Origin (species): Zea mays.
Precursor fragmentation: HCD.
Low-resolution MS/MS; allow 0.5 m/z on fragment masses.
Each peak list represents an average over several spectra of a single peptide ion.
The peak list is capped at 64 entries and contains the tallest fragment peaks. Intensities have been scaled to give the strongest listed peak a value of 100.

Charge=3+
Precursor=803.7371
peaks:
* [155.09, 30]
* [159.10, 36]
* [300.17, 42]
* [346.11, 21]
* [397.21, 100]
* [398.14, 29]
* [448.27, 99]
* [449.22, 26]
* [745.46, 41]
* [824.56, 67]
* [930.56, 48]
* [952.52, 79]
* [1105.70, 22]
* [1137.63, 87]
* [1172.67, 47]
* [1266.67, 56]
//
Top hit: DLSVIATEVSQEGQEYLVMAAR 0.60
Explained peaks: 300.17 is y3-NH3 or b6^2, 397.21 is b4-H2O, 398.14 is b4-H2O 13C, 448.27 is y4, 449.22 is y4 13C, 952.52 is y8, 1137.63 is y10, 1266.67 is y11